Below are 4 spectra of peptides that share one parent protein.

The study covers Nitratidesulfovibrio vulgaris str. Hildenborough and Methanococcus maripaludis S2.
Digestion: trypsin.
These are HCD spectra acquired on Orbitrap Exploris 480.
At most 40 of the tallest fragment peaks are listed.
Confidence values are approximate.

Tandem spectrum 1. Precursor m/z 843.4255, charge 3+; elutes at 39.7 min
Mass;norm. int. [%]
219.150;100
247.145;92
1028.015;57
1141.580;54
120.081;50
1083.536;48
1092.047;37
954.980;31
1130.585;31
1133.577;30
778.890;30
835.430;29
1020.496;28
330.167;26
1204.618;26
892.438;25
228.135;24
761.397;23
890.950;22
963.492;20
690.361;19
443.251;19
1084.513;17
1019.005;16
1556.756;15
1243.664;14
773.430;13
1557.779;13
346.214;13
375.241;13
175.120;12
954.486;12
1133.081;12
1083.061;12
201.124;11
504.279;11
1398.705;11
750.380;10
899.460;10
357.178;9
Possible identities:
  FVVQEQQLGTGHALQMAWESLR, 90%
Fragment matches:
y1 175.120
y3 375.241
y4 504.279
y5 690.361
y6 761.397
y7 892.438
y8 1020.496
y9 1133.577
y10 1204.618
y12 1398.705
y13^2 750.380
y14 1556.756
y14^2 778.890
y15^2 835.430
y16^2 899.460
y17^2 963.492
y18^2 1028.015
y19^2 1092.047
y20^2 1141.580
b2 247.145
b3 346.214
b10 1130.585
y16-17^2 890.950
y17-17^2 954.980
y18-18^2 1019.005
y19-17^2 1083.536
a2 219.150
VQ internal 228.135
VQE internal 357.178
imm F 120.081
Probable co-eluting peptide: SLELIDELNINGTVR, 2+, precursor 843.46. Ions: b2 201.124, b3 330.167, b4 443.251, y7 773.430, y11 1243.664

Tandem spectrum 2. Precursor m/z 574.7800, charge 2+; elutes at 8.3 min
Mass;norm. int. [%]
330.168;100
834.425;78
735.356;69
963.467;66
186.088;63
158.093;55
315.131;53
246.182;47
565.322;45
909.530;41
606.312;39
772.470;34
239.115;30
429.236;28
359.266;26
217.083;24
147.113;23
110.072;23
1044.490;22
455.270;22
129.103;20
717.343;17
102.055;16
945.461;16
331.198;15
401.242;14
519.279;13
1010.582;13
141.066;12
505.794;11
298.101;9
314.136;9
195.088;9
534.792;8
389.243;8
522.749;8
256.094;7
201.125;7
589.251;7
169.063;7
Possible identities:
  NAEVESGSEVK, 99%
Fragment matches:
y1 147.113
y2 246.182
y5 519.279
y6 606.312
y7 735.356
y8 834.425
y9 963.467
b2 186.088
b3 315.131
y1-18 129.103
y7-18 717.343
y9-18 945.461
b2-17 169.063
b3-17 298.101
a2 158.093
ES internal 217.083
imm E 102.055

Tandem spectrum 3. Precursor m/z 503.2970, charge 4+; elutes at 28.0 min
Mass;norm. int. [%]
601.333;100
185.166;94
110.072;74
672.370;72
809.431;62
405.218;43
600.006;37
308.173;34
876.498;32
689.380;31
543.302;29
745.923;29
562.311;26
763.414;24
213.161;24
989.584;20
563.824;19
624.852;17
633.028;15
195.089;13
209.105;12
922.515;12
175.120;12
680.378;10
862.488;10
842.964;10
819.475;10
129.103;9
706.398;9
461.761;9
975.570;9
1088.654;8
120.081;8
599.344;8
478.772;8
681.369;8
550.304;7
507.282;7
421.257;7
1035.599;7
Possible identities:
  LVIGHIEGGVLIHAPETVR, 99%
Fragment matches:
y1 175.120
y5 601.333
y6 672.370
y7 809.431
y7^2 405.218
y8 922.515
y8^2 461.761
y8^3 308.173
y9 1035.599
y13^2 689.380
y14^2 745.923
y15^3 543.302
y16^2 842.964
y16^3 562.311
y17^3 600.006
y18^3 633.028
b2 213.161
b8 819.475
b9 876.498
b10 975.570
b11 1088.654
y13-18^2 680.378
a2 185.166
GH internal 195.089
HA internal 209.105
IGHI internal 421.257
imm H 110.072

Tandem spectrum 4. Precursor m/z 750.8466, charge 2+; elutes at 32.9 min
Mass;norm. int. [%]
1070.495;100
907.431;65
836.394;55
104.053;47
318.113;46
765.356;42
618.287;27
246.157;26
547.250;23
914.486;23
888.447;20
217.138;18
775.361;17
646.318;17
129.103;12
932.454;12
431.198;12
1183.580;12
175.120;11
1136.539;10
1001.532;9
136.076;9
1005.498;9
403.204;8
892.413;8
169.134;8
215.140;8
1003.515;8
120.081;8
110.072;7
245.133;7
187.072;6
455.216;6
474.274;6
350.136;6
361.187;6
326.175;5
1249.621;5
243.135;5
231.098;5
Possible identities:
  ADMIYAAFAGEDAR, 99%
Fragment matches:
y1 175.120
y2 246.157
y3 361.187
y5 547.250
y6 618.287
y7 765.356
y8 836.394
y9 907.431
y10 1070.495
y11 1183.580
b2 187.072
b3 318.113
b4 431.198
a4 403.204
imm M 104.053
imm F 120.081
imm Y 136.076
Probable co-eluting peptide: IMPGIHQNGGMIIIEGDIEGR, 3+, precursor 750.72. Ions: b2 245.133, y6 646.318, y7 775.361, y8 888.447, y9 1001.532, b10 1005.498, b11 1136.539, b12 1249.621

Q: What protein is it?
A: Bifunctional protein GlmU (glmU, Q728D5, Nitratidesulfovibrio vulgaris).

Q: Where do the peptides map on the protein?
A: ADMIYAAFAGEDAR (58-71), FVVQEQQLGTGHALQMAWESLR (72-93), LVIGHIEGGVLIHAPETVR (246-264), NAEVESGSEVK (303-313).

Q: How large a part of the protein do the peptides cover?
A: 15% of the sequence (66 out of 455 residues).